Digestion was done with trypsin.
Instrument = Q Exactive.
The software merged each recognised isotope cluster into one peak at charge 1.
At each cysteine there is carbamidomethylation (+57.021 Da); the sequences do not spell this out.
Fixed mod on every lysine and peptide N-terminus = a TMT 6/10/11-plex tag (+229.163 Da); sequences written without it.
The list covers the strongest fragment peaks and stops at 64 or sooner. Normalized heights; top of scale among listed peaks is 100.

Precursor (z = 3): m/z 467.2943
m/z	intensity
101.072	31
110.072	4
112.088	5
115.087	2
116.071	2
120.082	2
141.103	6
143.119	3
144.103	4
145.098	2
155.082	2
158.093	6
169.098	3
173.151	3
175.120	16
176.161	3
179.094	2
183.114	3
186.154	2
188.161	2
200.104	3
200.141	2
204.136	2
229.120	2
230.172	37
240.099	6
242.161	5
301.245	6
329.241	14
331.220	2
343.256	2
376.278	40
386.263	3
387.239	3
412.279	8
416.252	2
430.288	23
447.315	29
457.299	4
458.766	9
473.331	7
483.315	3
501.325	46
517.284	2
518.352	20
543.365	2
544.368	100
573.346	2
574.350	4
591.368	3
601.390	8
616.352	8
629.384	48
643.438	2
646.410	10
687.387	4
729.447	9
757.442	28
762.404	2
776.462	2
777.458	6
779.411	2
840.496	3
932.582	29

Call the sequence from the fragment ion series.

Precursor m/z 467.2943, charge 3+, neutral mass 1398.861 Da.

y-ion ladder, read starting at the C-terminus, from H2O plus a proton (19.018):
y1 376.278: +357.260 = K(+229.16)
y2 447.315: +71.037 = A
y3 544.368: +97.053 = P
y4 643.438: +99.070 = V
From the last y ion to the intact peptide (MH+): 756.43 = an unassigned stretch

Reading from the N-terminal end, the b series starts at a proton (1.007):
b1 329.241: +328.234 = V with the terminal +229.16
b2 430.288: +101.047 = T
b3 501.325: +71.037 = A
b4 629.384: +128.059 = Q
b5 757.442: +128.058 = Q

The match is VTAQQVPAK (calculated mass 1398.860 Da).

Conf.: almost certain
Fragment matches: 544.368 = y3, 629.384 = b4, 501.325 = b3, 376.278 = y1, 230.172 = whole tag, 101.072 = immonium Q, 447.315 = y2, 757.442 = b5, 430.288 = b2, 329.241 = b1, 729.447 = a5, 601.390 = a4, 412.279 = b2-H2O, 473.331 = a3, 141.103 = internal PA-CO, 301.245 = a1, 200.104 = internal AQ, 483.315 = b3-H2O, 169.098 = internal PA, 643.438 = y4